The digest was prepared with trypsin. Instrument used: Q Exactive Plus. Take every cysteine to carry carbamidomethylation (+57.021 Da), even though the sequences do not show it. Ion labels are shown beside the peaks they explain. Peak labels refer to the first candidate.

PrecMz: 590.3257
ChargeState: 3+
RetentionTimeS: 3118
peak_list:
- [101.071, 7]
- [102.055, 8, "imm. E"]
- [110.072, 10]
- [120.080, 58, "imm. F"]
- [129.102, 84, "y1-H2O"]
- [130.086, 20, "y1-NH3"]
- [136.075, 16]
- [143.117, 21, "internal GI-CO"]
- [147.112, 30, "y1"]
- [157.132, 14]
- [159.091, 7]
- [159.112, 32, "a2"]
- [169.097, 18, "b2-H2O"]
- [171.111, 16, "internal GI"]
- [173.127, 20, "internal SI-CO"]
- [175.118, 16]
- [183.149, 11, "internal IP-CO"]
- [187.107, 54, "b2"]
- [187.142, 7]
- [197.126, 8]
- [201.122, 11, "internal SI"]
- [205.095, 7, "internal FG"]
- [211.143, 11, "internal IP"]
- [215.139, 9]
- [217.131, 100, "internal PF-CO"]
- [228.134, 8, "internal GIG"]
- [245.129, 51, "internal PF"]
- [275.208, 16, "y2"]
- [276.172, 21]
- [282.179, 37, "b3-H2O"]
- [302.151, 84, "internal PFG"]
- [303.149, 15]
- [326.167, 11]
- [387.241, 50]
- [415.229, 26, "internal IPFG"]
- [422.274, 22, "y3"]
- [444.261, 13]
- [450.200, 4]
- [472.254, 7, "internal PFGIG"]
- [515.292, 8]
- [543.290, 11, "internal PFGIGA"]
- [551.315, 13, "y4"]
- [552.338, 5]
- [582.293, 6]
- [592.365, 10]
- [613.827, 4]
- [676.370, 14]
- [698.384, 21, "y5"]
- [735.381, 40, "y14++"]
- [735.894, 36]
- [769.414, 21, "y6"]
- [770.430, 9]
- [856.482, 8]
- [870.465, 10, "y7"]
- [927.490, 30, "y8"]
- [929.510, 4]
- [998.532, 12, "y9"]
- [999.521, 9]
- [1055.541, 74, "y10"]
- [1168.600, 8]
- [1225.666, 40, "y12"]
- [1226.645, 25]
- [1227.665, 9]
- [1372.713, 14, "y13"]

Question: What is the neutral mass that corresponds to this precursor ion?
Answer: The calculation (m/z − 1.00728) × 3 returns 1767.955 Da.

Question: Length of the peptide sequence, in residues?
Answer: 17 residues.

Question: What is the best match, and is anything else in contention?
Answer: VSIPFGIGAGTAFEFKK
Estimated confidence: 0.99

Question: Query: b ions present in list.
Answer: b2.

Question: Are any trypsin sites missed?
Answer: 1 missed, following K16.

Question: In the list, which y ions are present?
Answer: y1, y2, y3, y4, y5, y6, y7, y8, y9, y10, y12, y13 and y14.

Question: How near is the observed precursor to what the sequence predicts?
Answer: The error is -0.4 ppm, given a calculated m/z of 590.3259.